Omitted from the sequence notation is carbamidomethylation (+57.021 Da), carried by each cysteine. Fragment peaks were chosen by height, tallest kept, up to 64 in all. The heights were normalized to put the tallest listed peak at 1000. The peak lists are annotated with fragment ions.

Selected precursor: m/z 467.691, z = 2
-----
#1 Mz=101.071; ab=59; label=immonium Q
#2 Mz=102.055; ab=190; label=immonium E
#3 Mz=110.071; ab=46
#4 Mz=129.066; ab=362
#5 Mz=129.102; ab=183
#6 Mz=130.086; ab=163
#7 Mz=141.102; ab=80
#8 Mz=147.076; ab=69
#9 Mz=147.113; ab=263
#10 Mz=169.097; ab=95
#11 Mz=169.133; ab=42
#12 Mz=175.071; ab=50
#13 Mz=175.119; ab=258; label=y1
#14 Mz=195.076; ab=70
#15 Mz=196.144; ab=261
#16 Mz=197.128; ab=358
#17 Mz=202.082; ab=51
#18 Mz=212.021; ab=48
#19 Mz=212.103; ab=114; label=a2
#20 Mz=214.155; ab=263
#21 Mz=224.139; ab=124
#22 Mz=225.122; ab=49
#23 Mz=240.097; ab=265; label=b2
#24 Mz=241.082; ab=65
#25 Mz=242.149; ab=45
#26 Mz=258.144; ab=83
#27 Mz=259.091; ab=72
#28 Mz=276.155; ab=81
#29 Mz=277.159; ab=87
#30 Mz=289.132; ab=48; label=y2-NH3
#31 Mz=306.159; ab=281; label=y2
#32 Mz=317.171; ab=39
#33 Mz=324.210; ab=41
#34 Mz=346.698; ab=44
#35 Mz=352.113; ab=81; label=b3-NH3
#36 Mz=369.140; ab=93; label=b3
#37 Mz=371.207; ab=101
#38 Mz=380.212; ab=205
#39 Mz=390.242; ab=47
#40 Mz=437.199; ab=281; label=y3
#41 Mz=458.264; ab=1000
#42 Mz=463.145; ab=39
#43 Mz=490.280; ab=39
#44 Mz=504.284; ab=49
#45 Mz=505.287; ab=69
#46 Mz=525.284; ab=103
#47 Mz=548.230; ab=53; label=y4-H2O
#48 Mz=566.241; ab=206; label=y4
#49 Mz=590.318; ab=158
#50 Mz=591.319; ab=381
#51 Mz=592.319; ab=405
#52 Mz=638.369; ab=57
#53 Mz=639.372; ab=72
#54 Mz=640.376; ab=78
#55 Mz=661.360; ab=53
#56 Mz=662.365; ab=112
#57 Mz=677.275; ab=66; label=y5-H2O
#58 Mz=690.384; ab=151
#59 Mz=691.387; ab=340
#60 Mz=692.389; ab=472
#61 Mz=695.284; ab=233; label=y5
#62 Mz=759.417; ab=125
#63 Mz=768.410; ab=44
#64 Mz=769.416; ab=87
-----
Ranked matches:
- (-17.03)-QQEEMMR (high, 99%)
Mods: cyclisation to pyroglutamate on the N-terminus; Theoretical neutral mass: 933.3684 Da; Explained intensity: 23%; From protein: Non-POU domain-containing octamer-binding protein (Nono, Q99K48); Residues: 360-366; Neutral mass: 933.367 Da; Stretches of unproven order: Q1-Q2

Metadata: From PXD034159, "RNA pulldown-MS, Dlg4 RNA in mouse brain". Organism(s): Mus musculus. Recorded for this sample: material: brain lysate; extract: RNA pulldown eluate (biotin elution). The digest was prepared with trypsin. Instrument used: Q Exactive HF.